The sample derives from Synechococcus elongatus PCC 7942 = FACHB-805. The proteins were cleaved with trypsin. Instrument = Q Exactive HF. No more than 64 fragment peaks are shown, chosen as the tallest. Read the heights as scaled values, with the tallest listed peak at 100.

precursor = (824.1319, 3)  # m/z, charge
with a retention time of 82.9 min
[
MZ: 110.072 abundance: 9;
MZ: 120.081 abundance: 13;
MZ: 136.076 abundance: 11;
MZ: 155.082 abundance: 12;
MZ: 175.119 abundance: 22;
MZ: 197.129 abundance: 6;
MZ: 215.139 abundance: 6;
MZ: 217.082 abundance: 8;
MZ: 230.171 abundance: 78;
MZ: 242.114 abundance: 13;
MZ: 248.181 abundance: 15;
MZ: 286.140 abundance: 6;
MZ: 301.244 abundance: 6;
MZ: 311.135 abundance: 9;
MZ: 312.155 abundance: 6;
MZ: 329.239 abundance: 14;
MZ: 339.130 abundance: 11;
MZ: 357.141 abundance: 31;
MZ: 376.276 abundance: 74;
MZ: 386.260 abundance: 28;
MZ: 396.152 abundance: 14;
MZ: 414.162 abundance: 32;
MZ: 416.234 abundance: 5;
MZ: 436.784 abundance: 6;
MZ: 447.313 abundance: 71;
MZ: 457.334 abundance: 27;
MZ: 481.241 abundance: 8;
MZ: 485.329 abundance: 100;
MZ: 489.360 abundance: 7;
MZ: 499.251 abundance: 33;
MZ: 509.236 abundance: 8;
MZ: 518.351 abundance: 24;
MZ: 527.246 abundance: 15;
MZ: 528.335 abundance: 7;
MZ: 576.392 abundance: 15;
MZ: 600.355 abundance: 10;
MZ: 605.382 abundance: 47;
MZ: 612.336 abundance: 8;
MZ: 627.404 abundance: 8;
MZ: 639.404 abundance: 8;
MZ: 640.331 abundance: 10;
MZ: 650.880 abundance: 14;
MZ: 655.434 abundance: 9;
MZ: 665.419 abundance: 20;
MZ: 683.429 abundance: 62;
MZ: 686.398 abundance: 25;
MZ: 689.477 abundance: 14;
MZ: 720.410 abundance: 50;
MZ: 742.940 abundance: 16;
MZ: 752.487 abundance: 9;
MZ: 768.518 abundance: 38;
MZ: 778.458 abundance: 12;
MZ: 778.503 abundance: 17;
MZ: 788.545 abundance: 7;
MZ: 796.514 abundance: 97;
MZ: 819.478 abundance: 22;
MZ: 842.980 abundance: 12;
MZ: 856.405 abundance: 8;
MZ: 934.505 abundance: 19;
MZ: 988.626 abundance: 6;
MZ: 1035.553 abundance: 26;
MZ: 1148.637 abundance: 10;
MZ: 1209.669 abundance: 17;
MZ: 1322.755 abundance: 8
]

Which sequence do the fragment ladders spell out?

The 3+ precursor at m/z 824.1319 corresponds to a neutral mass of 2469.374 Da.

y ions, from the C-terminus, starting at water plus a proton (19.018):
y1 376.276: +357.258 = K(+229.16)
y2 447.313: +71.037 = A
y3 518.351: +71.038 = A
y4 605.382: +87.031 = S
y5 720.410: +115.028 = D
y6 819.478: +99.068 = V
y7 934.505: +115.027 = D
y8 1035.553: +101.048 = T
y9 1148.637: +113.084 = L/I
Gap between the last y ion and the whole peptide (MH+): 1321.74 = a gap, left open

From a start of one proton (1.007), the b ions read from the N-terminal end:
b1 329.239: +328.232 = V with the terminal +229.16
b2 386.260: +57.021 = G
b3 485.329: +99.069 = V
b5 683.429: +198.100 = a mass that would fit P + T
b6 796.514: +113.085 = L/I
b? 1209.669: +413.155 = a gap, left open
b? 1322.755: +113.086 = L/I

These steps get as far as (+229.16)-VGV(198.100 Da)L(413.155 Da)LLTDVDSAAK(+229.16), leaving the gaps open. L = Leu or Ile.

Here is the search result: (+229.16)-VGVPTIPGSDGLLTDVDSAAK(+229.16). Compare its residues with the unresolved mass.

PT weighs 198.100, for the gap of 198.100.
PGSDG weighs 413.155, for the gap of 413.155.
Its calculated mass is 2469.373 Da, and the precursor gives 2469.374.

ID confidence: almost certain
Fragment annotation:
m/z 155.082: PG internal
m/z 197.129: VP internal
m/z 215.139: TI internal
m/z 217.082: TD internal
m/z 230.171: whole tag
m/z 242.114: PGS internal
m/z 286.140: DGL internal
m/z 301.244: a1+
m/z 329.239: b1+
m/z 357.141: PGSD internal
m/z 376.276: y1+
m/z 386.260: b2+
m/z 414.162: PGSDG internal
m/z 447.313: y2+
m/z 457.334: a3+
m/z 485.329: b3+
m/z 518.351: y3+
m/z 527.246: PGSDGL internal
m/z 605.382: y4+
m/z 655.434: a5+
m/z 665.419: b5-H2O+
m/z 683.429: b5+
m/z 720.410: y5+
m/z 768.518: a6+
m/z 778.503: b6-H2O+
m/z 796.514: b6+
m/z 819.478: y6+
m/z 934.505: y7+
m/z 1035.553: y8+
m/z 1148.637: y9+
m/z 1209.669: b11+
m/z 1322.755: b12+
Likely interfering peptide: (+229.16)-ADK(+229.16)VPTETALAEVLSLK(+229.16), charge 3, m/z 824.83; its peaks: b2+ 416.234, y2+ 489.360, y3+ 576.392, y4+ 689.477, y5+ 788.545, y7+ 988.626